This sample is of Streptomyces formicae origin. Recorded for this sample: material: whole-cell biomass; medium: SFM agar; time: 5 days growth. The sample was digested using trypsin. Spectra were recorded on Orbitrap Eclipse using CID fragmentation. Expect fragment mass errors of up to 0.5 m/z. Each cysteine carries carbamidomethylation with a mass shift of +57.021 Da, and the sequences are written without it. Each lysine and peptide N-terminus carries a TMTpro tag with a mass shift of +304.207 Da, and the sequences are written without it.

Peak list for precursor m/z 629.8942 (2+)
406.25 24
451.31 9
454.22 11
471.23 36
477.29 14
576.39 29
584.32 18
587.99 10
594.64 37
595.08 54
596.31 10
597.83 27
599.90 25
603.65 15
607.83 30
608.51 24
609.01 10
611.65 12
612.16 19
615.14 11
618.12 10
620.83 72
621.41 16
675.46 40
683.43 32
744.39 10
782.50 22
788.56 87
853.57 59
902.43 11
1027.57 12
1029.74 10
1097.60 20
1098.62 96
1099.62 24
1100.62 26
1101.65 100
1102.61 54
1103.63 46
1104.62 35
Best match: TAVVIPAAGR 99%
Elemental formula: C50[13C]7H100N14[15N]2O15; Share of listed intensity explained: 38%; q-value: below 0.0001; Source protein: 2-C-methyl-D-erythritol 4-phosphate cytidylyltransferase (ispD, A0ABY3WTG7); Location: 10-19; Precursor neutral mass: 1257.774 Da; Residues the ladder does not order: P6-A8, G9-R10
Ion assignments: b1 at 406.25 | y5-NH3 at 454.22 | y5 at 471.23 | b2 at 477.29 | b3 at 576.39 | y6 at 584.32 | parent-H2O 2+ at 620.83 | b4 at 675.46 | y7 at 683.43 | y8 at 782.50 | b5 at 788.56 | y9 at 853.57 | b8 at 1027.57